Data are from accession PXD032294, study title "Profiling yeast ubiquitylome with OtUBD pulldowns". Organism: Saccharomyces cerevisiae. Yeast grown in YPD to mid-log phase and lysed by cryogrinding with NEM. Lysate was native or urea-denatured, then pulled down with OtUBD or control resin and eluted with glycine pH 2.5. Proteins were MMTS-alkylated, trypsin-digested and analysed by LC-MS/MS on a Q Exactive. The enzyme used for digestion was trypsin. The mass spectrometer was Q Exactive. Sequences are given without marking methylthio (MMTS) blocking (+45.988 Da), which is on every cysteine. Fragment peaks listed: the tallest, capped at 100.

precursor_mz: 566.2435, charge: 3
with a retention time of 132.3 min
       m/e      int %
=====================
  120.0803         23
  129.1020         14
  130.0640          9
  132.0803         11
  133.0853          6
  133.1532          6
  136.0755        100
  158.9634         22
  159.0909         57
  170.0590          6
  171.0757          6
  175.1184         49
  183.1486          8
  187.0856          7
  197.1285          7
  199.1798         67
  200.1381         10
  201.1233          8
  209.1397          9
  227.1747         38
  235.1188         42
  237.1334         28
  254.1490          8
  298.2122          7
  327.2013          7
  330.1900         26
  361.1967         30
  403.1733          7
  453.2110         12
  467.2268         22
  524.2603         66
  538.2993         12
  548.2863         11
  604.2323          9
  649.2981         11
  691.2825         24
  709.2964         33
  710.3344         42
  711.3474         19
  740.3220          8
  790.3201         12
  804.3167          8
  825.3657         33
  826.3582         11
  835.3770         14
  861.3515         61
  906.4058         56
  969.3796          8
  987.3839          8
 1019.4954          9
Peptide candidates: {"HPLMDDYDWYWR": 0.99}
Mods: none
Calculated monoisotopic mass: 1695.7140 Da
Explained intensity: 47%
Backbone bonds with an ion: 7 of 11
From protein: Alpha-1,2 mannosyltransferase KTR1 (KTR1, P27810)
Species: Saccharomyces cerevisiae
Neutral mass: 1695.709 Da
Order not fixed by the main ion series: H1-P2, L3-D6
Assigned peaks: y_1+ = 175.1184; y_2+ = 361.1967; y_3+ = 524.2603; y_4+ = 710.3344; y_5+ = 825.3657; b_2+ = 235.1188; b_6+ = 709.2964; b_8+ = 987.3839; b_3-H2O+ = 330.1900; b_6-H2O+ = 691.2825; b_8-H2O+ = 969.3796; imm(Y) = 136.0755; imm(W) = 159.0909